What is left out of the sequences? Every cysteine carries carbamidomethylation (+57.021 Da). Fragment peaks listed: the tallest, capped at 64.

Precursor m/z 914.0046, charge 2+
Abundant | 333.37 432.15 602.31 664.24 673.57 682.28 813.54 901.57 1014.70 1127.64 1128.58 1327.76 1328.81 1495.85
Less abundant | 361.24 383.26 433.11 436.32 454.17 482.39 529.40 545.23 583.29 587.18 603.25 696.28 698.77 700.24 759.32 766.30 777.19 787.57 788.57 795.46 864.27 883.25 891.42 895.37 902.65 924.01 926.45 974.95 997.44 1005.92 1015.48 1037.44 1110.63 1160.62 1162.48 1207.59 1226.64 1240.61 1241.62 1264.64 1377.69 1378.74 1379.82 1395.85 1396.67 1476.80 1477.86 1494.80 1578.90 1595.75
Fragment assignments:
333.37  y3
383.26  b4-H2O
432.15  y4
433.11  y4 isotope
482.39  b5-H2O
545.23  y5
587.18  b6
602.31  y6
603.25  y6 isotope
673.57  y7
682.28  b7-H2O
700.24  b7
787.57  y8
788.57  y8 isotope
795.46  b8-H2O
813.54  b8
901.57  y9
902.65  y9 isotope
926.45  b9
997.44  y10-NH3
1014.70  y10
1110.63  y11-NH3
1127.64  y11
1128.58  y11 isotope
1207.59  b12-H2O
1240.61  y12
1241.62  y12 isotope
1264.64  b13-H2O
1327.76  y13
1328.81  y13 isotope
1377.69  b14-H2O
1378.74  b14-NH3
1379.82  b14-NH3 isotope
1395.85  b14
1396.67  b14 isotope
1476.80  b15-H2O
1494.80  b15
1578.90  b16-NH3
1595.75  b16
Rank 1: EVGDVSILINNAGIVTGR [0.99]
Mods: none; Chemical formula: C78H135N23O27; Matched intensity: 74%; Backbone bonds with an ion: 12 of 17; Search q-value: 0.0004; Measured neutral mass: 1825.995 Da

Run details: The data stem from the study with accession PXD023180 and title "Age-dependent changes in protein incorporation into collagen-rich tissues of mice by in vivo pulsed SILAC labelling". organism=Mus musculus. Conditions of this sample: treatment: pulsed SILAC heavy lysine diet. Protease: trypsin. The fragments were produced by CID. Fragment masses are of low resolution, good to about 0.5 m/z.